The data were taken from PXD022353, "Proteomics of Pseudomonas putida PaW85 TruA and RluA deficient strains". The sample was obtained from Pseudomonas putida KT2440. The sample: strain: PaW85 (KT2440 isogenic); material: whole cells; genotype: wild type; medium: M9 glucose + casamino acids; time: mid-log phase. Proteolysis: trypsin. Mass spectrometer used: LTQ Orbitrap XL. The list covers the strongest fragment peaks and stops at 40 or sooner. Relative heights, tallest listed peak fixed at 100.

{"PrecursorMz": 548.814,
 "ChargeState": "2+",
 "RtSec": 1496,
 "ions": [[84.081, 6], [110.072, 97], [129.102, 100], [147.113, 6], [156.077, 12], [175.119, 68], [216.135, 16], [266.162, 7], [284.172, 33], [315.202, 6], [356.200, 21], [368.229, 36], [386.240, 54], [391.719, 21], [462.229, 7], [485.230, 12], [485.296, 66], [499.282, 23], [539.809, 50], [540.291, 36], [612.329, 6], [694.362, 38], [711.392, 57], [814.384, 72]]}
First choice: VSKAPEPGRR
Probability: 99%
Calculated monoisotopic mass: 1095.6149 Da
Share of listed intensity explained: 55%
Bond coverage: 5 of 9
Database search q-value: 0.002
Precursor neutral mass: 1095.613 Da
Stretches of unproven order: S2-K3, P5-E6, P7-R9
Fragment annotation:
84.08  immonium K-NH3
175.12  y_1+
216.14  int SK
315.20  b_3+
356.20  y_6++
368.23  b_4-H2O+
386.24  b_4+
391.72  y_7++
485.30  y_4+
499.28  y_9++
539.81  prec-H2O++
612.33  b_6+
694.36  y_6-NH3+
711.39  y_6+